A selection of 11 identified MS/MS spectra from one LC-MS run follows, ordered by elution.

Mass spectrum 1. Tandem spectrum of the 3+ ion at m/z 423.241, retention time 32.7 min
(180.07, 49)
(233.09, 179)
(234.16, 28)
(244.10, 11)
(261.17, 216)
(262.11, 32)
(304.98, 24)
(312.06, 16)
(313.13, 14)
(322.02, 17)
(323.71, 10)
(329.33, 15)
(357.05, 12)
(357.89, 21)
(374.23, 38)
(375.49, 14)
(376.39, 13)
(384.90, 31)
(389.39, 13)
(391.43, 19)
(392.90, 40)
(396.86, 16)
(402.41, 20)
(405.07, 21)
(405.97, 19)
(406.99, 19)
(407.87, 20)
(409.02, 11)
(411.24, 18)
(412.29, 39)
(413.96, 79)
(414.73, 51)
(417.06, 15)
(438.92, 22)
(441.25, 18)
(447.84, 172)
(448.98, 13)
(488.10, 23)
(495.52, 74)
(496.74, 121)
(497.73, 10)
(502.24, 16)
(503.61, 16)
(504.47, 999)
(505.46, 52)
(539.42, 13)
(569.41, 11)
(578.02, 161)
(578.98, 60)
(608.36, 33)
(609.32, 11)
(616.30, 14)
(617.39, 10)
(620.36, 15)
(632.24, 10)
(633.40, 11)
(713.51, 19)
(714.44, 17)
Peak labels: {"y9^2": 504.47, "b2": 261.17, "a2": 233.09, "y8^2": 447.84, "y10^2": 578.02, "b3": 374.23, "y5": 608.36, "y5^2": 304.98, "y5 iso1": 609.32}
First choice: IFLGTQPAQHR
Certainty: 98%
Bonds covered: 4 of 10

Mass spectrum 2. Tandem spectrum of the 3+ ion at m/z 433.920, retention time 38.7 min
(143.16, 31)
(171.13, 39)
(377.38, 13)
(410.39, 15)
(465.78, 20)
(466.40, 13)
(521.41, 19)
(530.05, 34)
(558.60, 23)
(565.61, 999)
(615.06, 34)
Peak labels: {"y11^2": 565.61, "b2": 171.13, "y12^2": 615.06, "y10^2": 530.05, "a2": 143.16, "y9^2": 465.78}
First choice: AVAQGIEDAIGKK
Certainty: 90%
Bonds covered: 4 of 12

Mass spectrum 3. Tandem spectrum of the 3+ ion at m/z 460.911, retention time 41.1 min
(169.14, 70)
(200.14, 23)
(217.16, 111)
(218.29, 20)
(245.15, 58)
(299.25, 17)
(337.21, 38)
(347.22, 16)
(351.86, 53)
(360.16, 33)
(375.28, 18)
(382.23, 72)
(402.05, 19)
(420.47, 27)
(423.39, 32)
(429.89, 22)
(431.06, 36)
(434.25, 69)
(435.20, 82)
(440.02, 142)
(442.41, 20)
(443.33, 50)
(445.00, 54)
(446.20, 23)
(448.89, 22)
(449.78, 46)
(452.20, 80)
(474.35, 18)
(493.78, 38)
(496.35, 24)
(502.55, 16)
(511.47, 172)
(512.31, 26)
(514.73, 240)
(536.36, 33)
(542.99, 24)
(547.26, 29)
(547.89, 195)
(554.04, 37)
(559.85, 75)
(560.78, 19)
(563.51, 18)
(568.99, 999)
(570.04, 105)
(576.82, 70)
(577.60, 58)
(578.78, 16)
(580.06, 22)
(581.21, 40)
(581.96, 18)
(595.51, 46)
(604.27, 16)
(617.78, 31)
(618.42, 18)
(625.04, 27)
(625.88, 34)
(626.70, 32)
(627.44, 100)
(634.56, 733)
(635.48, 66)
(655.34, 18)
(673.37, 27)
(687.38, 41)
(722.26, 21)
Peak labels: {"y9^2": 568.99, "y10^2": 634.56, "y8^2": 511.47, "a2": 217.16, "b2": 245.15, "y5^2": 337.21, "b3": 360.16, "y4": 536.36, "y5": 673.37, "y7^2": 429.89}
First choice: IMDYGKHLFEK
Certainty: 99%
Bonds covered: 6 of 10

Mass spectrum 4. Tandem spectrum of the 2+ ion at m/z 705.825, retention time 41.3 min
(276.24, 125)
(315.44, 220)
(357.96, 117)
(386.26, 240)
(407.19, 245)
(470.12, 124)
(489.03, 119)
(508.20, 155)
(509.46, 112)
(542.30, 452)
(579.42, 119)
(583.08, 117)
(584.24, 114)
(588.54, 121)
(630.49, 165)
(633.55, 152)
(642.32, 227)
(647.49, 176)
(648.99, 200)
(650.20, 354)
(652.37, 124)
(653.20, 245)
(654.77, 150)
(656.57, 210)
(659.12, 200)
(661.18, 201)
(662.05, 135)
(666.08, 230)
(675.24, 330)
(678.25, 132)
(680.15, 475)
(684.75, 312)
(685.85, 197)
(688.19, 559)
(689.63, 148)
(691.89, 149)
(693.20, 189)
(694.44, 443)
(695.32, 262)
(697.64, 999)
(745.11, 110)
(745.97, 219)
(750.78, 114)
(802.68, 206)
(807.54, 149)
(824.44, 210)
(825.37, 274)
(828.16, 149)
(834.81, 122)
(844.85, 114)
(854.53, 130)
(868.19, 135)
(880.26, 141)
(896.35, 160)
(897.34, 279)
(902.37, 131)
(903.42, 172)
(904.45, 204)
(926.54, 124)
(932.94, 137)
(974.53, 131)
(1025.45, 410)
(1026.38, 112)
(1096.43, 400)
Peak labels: {"p-NH3^2": 697.64, "y9": 1025.45, "y10": 1096.43, "y7": 825.37, "y3": 407.19, "b5": 386.26, "b10": 903.42, "y8": 896.35, "y4": 508.20, "y2": 276.24, "y5": 579.42, "y9 iso1": 1026.38}
First choice: AGSVAEADMATMEK
Certainty: 99%
Bonds covered: 8 of 13

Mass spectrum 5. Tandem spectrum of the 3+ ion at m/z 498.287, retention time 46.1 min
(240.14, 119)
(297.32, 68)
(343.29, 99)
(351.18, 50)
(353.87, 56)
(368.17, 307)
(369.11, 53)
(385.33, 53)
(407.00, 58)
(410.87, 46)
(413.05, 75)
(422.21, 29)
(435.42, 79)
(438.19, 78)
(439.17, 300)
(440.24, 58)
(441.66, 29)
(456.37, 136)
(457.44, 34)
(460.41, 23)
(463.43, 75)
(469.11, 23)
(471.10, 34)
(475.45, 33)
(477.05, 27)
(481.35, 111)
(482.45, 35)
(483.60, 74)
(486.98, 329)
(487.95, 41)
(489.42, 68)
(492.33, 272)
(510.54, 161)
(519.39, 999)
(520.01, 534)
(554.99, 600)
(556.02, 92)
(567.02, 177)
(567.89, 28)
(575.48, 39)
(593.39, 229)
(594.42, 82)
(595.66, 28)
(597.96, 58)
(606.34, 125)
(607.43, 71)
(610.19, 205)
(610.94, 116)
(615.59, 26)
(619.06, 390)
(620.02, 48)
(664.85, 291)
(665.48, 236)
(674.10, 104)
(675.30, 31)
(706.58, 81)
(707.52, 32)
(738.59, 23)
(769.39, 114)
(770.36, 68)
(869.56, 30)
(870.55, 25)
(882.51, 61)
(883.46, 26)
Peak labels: {"y9^2 or b9^2": 519.39, "y10^2": 554.99, "y11^2": 619.06, "b3-NH3": 368.17, "b12-H2O^2": 664.85, "p-H2O^3": 492.33, "y5": 593.39, "b10-H2O^2": 567.02, "b9-H2O^2 or y9-H2O^2": 510.54, "y4": 456.37, "b6-H2O": 606.34, "b2-NH3": 240.14, "b7-H2O": 769.39, "b12^2": 674.10, "y3": 343.29, "y5 iso1": 594.42, "y6": 706.58, "y7^2": 435.42, "b8-H2O": 882.51, "y6^2": 353.87, "b3-NH3 iso1": 369.11, "y4 iso1": 457.44, "y6 iso1": 707.52, "y7": 869.56}
First choice: QQQAPAYLHLPVK
Certainty: 99%
Bonds covered: 8 of 12

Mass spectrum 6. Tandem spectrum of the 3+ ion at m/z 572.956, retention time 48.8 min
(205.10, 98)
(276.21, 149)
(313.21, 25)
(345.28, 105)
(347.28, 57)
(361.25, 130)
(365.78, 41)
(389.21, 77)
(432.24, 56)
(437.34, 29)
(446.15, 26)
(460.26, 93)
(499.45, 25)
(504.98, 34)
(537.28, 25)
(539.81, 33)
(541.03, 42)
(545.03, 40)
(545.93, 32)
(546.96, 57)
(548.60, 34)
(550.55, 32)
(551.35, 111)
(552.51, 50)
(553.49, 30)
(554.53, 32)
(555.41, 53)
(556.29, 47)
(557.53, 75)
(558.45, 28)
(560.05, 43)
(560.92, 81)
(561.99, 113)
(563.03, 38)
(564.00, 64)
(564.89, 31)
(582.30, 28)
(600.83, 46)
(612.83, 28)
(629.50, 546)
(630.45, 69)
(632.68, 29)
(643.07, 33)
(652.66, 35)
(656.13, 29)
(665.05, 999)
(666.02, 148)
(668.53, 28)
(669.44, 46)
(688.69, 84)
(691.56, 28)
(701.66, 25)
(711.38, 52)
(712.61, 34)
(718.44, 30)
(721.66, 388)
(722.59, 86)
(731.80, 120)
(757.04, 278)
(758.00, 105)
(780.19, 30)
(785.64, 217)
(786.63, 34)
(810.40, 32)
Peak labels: {"y12^2": 665.05, "y11^2": 629.50, "y13^2": 721.66, "y14^2": 757.04, "y15^2": 785.64, "b3": 276.21, "a4": 361.25, "b2": 205.10, "b5": 460.26, "b4": 389.21, "y6": 711.38, "y7": 810.40, "y5": 582.30}
First choice: FGAIAGC[Carbamidomethyl]MVVEGNVHR
Certainty: 99%
Bonds covered: 8 of 15

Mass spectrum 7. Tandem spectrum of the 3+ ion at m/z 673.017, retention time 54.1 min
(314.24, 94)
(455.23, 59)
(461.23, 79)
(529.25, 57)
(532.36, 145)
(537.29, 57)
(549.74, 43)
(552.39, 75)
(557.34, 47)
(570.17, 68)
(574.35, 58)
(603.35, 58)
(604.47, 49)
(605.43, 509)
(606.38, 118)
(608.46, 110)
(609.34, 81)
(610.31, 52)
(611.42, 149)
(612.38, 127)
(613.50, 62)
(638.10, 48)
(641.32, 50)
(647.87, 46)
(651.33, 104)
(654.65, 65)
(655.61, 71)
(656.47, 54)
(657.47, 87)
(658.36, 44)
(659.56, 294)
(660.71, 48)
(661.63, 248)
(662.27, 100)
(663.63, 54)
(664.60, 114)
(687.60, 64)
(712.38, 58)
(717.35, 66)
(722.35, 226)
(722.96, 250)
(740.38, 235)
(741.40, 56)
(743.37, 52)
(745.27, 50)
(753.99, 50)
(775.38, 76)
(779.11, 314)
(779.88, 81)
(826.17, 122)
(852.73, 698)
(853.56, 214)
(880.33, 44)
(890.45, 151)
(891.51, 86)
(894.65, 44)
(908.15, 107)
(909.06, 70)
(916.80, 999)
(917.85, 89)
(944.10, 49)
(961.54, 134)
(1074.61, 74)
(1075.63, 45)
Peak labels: {"y17^2": 916.80, "y16^2": 852.73, "y17-H2O^3": 605.43, "y15^2": 779.11, "y14^2": 722.35, "y17^3": 611.42, "y5": 532.36, "y12^2": 608.46, "b12^2": 651.33, "b3": 314.24, "b4": 461.23, "y7": 717.35, "b5": 574.35, "y6": 603.35, "y10^2": 537.29, "b14^2": 743.37, "b5-NH3": 557.34}
First choice: GQQFILDAALDKNAGDANR
Certainty: 99%
Bonds covered: 9 of 18

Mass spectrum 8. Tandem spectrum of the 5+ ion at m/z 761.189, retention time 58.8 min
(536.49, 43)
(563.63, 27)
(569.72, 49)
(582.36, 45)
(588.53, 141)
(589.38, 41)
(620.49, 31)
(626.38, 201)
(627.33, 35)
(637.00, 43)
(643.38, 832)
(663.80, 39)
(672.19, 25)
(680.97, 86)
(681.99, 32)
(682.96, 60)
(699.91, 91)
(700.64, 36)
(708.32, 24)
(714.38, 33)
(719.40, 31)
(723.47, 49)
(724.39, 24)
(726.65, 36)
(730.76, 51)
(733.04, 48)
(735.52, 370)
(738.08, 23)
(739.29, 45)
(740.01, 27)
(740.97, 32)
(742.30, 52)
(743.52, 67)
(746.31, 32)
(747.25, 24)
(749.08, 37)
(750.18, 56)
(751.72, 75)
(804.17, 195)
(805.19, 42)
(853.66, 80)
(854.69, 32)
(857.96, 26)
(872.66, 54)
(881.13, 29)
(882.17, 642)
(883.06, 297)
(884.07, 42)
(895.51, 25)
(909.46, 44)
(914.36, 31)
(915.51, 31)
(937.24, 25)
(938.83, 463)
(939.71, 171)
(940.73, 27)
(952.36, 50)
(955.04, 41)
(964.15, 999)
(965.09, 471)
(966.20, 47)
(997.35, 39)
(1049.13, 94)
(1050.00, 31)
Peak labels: {"y19^2": 964.15, "b18^2 or y27^3": 882.17, "b19^2": 938.83, "b19^3": 626.38, "b16^2": 804.17, "y21^2": 1049.13, "y21^3 or y14^2": 699.91, "b14^2 or y20^3": 680.97, "b17^2": 853.66}
First choice: LLATRPHGLISGSGMDVGLPDGQMGNSEVGHMNLGAGR
Certainty: 90%
Bonds covered: 3 of 37

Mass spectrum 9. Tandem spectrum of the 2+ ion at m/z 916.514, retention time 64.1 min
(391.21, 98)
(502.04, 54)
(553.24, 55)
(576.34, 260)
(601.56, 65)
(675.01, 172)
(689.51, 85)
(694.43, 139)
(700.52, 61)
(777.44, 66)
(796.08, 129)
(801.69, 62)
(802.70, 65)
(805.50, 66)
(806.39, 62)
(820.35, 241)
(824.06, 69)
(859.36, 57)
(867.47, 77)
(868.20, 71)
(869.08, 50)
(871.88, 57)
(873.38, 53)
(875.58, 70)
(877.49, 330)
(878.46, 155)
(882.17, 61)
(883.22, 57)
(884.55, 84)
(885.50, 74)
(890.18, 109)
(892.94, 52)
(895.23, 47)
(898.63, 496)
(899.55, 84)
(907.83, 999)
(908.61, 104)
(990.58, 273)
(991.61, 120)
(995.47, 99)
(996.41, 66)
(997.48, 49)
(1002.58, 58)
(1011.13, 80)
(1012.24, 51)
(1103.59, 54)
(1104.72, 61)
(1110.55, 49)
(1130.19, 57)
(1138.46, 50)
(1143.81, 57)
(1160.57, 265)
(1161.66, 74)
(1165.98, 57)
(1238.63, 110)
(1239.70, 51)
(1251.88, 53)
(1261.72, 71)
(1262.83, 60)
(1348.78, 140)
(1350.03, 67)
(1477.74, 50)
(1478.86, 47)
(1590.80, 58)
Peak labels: {"p-H2O^2": 907.83, "y8": 877.49, "y9": 990.58, "y11": 1160.57, "y5": 576.34, "y7": 820.35, "y13^2": 675.01, "y8 iso1": 878.46, "y13": 1348.78, "y15^2": 796.08, "y9 iso1": 991.61, "b12-H2O": 1238.63, "y3": 391.21, "y6": 689.51, "y11 iso1": 1161.66, "y12": 1261.72, "y12 iso1": 1262.83, "y15": 1590.80, "b5-H2O": 553.24, "y10": 1103.59, "y14": 1477.74, "y14 iso1": 1478.86}
First choice: QILESTGLLGMIGKSER
Certainty: 99%
Bonds covered: 12 of 16

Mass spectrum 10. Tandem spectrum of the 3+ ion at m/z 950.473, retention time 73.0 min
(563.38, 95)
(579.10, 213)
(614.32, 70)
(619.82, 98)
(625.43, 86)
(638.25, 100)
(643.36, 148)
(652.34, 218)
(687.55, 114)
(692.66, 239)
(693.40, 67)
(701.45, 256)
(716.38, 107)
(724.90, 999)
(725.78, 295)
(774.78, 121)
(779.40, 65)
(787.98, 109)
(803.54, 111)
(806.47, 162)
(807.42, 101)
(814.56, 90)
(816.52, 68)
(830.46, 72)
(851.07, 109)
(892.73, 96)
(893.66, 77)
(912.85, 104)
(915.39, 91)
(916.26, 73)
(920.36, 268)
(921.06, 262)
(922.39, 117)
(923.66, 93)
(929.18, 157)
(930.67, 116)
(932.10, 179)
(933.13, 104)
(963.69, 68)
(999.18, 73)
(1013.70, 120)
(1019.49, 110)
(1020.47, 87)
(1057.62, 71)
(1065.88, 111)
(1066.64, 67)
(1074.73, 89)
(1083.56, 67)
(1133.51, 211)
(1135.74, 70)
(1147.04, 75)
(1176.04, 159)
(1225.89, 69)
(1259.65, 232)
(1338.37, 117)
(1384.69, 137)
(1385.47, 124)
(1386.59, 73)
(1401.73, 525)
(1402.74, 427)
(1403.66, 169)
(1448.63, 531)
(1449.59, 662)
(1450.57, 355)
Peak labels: {"y12^2": 724.90, "y12": 1448.63, "b13": 1401.73, "b13 iso1": 1402.74, "y7": 920.36, "b13^2": 701.45, "y4": 579.10, "y9": 1133.51, "y6": 806.47, "y13^2": 774.78, "b19-H2O^2": 1013.70, "b24^2": 1338.37, "y8": 1019.49, "y16^2": 912.85, "y6 iso1": 807.42, "y8 iso1": 1020.47}
First choice: QLLDHAAEFGYGVPAFNVNNLEQM[Oxidation]R
Certainty: 90%
Bonds covered: 9 of 24

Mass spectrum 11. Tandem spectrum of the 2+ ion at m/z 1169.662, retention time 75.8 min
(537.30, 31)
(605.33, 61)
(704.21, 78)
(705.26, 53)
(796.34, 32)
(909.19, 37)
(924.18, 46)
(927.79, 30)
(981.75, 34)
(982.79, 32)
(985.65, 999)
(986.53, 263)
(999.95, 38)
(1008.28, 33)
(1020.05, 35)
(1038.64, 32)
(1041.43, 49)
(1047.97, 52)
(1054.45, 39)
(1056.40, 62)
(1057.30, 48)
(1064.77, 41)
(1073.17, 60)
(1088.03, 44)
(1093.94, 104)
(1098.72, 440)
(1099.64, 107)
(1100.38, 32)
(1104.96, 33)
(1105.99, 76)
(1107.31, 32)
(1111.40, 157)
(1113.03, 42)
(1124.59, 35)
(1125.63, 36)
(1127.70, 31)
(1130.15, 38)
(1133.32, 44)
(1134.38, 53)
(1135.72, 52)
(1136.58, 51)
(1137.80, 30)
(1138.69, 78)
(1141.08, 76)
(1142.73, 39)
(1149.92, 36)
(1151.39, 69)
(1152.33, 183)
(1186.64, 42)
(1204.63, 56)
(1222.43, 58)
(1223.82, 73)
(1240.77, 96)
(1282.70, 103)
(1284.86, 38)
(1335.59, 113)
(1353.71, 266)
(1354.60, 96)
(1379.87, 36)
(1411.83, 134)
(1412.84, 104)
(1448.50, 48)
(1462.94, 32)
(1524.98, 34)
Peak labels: {"y9": 985.65, "y10": 1098.72, "b13": 1353.71, "y9 iso1": 986.53, "y13": 1411.83, "b13-H2O": 1335.59, "y10 iso1": 1099.64, "y13 iso1": 1412.84, "y12": 1282.70, "b13 iso1": 1354.60, "b12": 1240.77, "b10": 1056.40, "y5": 605.33, "b10 iso1": 1057.30, "y14": 1524.98, "b10-H2O": 1038.64, "b8-H2O": 796.34}
First choice: EIDGGLQTLELALPAIVTTDLR
Certainty: 90%
Bonds covered: 6 of 21

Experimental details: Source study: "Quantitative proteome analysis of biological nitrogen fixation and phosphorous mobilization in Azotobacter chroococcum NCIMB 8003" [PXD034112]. Label-free quantitative proteomics of the free-living diazotroph Azotobacter chroococcum grown under nitrogen-fixing (diazotrophic) and/or phosphorus-mobilizing conditions. Cells were sampled at matched growth and consumption rates to compare proteome changes between conditions. The dataset was later reanalysed to test how statistical methods affect functional enrichment. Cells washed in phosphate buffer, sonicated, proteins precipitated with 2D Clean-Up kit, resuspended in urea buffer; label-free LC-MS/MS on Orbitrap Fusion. Proteins were cut into peptides with trypsin. The instrument in this experiment was Orbitrap Fusion; ions were fragmented by CID. Fragment masses are of low resolution, good to about 0.5 m/z.